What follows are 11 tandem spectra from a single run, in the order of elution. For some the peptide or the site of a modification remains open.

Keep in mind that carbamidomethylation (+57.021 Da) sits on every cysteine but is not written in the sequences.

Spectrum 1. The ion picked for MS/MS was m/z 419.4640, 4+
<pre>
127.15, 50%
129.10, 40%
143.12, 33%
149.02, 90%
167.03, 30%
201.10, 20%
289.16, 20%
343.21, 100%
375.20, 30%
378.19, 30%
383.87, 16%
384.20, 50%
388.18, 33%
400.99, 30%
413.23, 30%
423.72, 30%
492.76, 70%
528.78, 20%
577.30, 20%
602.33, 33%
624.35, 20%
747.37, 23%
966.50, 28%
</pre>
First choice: unassigned

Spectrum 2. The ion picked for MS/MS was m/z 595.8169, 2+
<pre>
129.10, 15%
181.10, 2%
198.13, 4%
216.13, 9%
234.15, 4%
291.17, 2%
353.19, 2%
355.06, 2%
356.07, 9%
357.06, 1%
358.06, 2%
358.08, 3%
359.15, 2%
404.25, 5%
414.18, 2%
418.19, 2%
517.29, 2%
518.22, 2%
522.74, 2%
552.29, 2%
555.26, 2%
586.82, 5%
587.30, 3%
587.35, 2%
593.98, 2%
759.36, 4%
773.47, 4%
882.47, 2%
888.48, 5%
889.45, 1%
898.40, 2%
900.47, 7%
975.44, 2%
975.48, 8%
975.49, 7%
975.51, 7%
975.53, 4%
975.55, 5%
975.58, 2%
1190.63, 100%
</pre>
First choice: SKSDQQLLGSK
Estimated confidence: very high, 99%
Modified residues: none
Ion assignments:
  234.15 y2
  291.17 y3
  404.25 y4
  888.48 y8
  975.51 y9
  418.19 b4
  900.47 b8
  129.10 y1-H2O
  198.13 b2-H2O
  882.47 b8-H2O
  586.82 parent-H2O²⁺
  587.30 parent-NH3²⁺
  1190.63 parent

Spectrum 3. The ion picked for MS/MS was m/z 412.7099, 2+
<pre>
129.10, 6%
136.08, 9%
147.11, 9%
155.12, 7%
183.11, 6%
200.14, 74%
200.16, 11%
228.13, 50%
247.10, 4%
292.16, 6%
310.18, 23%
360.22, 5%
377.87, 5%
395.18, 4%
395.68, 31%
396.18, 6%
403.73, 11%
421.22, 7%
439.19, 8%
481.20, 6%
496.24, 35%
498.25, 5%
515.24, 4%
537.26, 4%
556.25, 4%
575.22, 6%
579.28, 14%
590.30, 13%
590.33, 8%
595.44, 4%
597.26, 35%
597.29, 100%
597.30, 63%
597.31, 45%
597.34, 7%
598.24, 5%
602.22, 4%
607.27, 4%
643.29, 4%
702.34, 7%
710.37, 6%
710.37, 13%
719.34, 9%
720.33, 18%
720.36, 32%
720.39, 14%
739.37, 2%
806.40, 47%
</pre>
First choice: NLTGEYK
Estimated confidence: high, 90%
Modified residues: none
Ion assignments:
  147.11 y1
  496.24 y4
  597.29 y5
  710.37 y6
  228.13 b2
  515.24 b5
  129.10 y1-H2O
  292.16 y2-H2O
  579.28 y5-H2O
  200.14 a2
  136.08 imm Y

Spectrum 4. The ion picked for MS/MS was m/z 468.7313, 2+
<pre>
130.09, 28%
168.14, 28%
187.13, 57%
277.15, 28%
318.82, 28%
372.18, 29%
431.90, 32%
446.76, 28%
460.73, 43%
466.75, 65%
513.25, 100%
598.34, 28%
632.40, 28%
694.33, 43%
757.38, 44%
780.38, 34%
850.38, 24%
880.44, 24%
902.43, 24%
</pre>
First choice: no reliable match

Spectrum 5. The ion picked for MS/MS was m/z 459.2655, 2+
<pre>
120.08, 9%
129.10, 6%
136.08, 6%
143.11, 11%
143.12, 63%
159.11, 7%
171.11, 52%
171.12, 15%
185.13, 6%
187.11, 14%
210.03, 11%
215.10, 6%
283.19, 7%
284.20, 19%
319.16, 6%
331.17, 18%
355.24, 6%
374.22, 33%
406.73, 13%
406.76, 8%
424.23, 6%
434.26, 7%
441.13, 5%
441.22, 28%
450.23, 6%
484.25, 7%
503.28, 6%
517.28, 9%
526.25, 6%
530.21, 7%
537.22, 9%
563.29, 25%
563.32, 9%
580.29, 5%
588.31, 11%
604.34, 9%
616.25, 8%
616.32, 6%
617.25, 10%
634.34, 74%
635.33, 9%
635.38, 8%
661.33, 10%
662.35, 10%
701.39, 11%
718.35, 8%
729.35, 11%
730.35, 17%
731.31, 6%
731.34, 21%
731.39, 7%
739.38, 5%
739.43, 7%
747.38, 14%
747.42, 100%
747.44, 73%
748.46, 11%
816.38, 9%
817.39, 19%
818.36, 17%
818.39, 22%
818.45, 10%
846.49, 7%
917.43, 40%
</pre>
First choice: AVLAETSVK
Estimated confidence: moderate, 75%
Ion assignments:
  434.26 y4
  563.29 y5
  634.34 y6
  747.42 y7
  374.22 y7²⁺
  846.49 y8
  171.11 b2
  284.20 b3
  355.24 b4
  129.10 y1-H2O
  143.12 a2

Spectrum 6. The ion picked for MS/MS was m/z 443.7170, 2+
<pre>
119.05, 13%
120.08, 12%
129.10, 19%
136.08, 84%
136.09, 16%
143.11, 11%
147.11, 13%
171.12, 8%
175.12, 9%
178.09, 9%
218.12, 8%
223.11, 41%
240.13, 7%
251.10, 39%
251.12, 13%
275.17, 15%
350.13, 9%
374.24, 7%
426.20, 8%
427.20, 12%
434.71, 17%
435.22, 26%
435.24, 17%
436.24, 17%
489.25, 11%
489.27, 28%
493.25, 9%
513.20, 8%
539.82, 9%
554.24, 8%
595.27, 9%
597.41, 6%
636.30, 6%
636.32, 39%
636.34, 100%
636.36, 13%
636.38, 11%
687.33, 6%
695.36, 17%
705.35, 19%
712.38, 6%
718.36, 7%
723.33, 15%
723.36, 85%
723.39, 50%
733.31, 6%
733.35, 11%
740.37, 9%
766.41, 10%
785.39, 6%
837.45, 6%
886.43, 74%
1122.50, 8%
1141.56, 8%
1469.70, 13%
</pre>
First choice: YSFDVQK
Estimated confidence: high, 95%
Modified residues: none
Species: Opisthorchis viverrini
Ion assignments:
  147.11 y1
  275.17 y2
  374.24 y3
  489.27 y4
  636.34 y5
  723.36 y6
  251.10 b2
  513.20 b4
  129.10 y1-H2O
  705.35 y6-H2O
  223.11 a2
  434.71 parent-H2O²⁺
  886.43 parent
  136.08 imm Y

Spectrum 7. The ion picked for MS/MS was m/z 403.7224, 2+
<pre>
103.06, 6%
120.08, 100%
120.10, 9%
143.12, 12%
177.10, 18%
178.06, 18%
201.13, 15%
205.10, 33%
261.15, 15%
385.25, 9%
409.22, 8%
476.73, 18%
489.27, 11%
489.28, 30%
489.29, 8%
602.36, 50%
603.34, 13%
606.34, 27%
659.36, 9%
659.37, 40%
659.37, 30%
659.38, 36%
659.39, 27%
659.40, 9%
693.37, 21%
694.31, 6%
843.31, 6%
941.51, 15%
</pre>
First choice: FGIEVNK
Estimated confidence: moderate, 70%
Ion assignments:
  261.15 y2
  489.27 y4
  602.36 y5
  659.37 y6
  205.10 b2
  177.10 a2
  120.08 imm F

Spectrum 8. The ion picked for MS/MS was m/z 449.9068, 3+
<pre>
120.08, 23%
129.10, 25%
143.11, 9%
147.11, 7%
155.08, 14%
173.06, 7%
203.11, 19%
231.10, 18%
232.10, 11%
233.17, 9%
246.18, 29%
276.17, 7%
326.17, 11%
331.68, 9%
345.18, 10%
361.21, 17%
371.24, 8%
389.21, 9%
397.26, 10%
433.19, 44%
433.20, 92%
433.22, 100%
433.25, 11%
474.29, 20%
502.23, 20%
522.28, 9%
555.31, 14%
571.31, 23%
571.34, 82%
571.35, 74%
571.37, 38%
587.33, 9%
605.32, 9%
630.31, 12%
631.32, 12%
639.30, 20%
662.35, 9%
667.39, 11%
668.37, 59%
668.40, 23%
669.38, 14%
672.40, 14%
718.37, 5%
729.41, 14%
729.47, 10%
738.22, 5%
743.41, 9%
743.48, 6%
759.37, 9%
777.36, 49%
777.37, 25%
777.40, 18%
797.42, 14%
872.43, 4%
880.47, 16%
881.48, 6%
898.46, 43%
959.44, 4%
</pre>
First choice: FKLSEGDPIDVK
Estimated confidence: very high, 98%
Modified residues: none
Species: Opisthorchis viverrini
Ion assignments:
  147.11 y1
  246.18 y2
  361.21 y3
  474.29 y4
  571.35 y5
  872.43 y8
  276.17 b2
  605.32 b5
  662.35 b6
  331.68 b6²⁺
  777.37 b7
  668.37 y6-H2O
  587.33 b5-H2O
  759.37 b7-H2O
  326.17 internal-DPI
  120.08 imm F

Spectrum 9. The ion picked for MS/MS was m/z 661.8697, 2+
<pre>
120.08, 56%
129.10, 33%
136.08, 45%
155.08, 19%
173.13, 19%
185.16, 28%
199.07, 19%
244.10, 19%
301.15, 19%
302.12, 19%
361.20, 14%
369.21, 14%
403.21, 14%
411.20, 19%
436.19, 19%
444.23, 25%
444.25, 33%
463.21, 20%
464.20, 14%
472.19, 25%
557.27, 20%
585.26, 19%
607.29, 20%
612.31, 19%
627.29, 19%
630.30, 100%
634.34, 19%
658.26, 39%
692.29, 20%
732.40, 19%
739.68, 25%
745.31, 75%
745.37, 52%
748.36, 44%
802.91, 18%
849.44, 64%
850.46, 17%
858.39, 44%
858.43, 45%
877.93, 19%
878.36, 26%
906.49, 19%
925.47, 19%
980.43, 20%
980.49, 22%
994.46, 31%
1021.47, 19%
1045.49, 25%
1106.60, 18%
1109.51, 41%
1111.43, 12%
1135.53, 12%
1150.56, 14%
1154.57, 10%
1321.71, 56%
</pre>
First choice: unknown

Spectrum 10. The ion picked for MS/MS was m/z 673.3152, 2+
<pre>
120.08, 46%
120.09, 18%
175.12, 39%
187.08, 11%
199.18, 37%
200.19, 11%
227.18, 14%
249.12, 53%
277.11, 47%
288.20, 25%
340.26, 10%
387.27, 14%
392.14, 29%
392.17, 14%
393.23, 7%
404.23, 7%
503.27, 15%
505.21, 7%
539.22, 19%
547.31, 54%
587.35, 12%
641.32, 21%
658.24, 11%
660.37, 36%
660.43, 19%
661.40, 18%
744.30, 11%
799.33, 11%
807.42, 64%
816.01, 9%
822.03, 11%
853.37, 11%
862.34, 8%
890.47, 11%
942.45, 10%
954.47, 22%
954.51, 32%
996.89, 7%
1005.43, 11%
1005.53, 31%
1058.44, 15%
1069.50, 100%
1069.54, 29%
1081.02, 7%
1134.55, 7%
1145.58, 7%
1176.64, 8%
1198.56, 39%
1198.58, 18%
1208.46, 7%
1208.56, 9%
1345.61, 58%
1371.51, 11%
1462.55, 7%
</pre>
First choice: FEDFM[Oxidation]LCVIR
Estimated confidence: very high, 99%
Modified residues: oxidation on M5
Ion assignments:
  175.12 y1
  288.20 y2
  387.27 y3
  807.42 y6
  1069.50 y8
  1198.56 y9
  799.33 b6
  1058.44 b8
  249.12 a2
  641.32 parent-CH4SO²⁺
  120.08 imm F

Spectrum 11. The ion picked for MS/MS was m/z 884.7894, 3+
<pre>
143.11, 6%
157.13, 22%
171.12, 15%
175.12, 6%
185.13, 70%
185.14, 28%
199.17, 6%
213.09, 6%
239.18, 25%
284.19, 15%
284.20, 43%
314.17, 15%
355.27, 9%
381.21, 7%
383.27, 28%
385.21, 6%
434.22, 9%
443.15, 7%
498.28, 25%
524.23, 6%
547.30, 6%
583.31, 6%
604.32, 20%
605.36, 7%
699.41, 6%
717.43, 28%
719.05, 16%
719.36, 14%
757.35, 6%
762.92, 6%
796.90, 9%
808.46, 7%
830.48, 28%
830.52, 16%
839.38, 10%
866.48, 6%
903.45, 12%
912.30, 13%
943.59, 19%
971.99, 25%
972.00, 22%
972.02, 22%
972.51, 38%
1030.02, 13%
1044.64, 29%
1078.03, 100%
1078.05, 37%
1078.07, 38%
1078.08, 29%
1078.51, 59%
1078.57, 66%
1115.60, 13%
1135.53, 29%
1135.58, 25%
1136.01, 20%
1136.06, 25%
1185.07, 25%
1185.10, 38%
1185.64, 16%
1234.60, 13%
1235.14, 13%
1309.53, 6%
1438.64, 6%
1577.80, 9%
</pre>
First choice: IAVVDPDPDDDEQKATIIIGLMQR
Estimated confidence: very high, 99%
Modified residues: none
Ion assignments:
  175.12 y1
  434.22 y3
  547.30 y4
  604.32 y5
  830.48 y7
  943.59 y8
  1044.64 y9
  972.00 y17²⁺
  1078.03 y19²⁺
  1135.53 y20²⁺
  1185.10 y21²⁺
  1234.60 y22²⁺
  185.13 b2
  383.27 b4
  498.28 b5
  157.13 a2
  355.27 a4
  314.17 internal-VVD
  972.51 y17²⁺ isotope

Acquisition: The biological source of the sample is Opisthorchis viverrini. 15k EVs trypsin-shaved for surface peptides; sonicated to release cargo; pellet solubilised in Triton X-100/SDS for membrane proteins; SDS-PAGE in-gel digestion; Zip-Tip desalting; nanoLC C18 3-40% acetonitrile gradient; TripleTOF 6600 positive-mode IDA. Experimental condition: material: extracellular vesicles pelleting at 15,000 g (microvesicles); extract: EV cargo (luminal) proteins. The protease here was trypsin. Instrument used: TripleTOF 6600.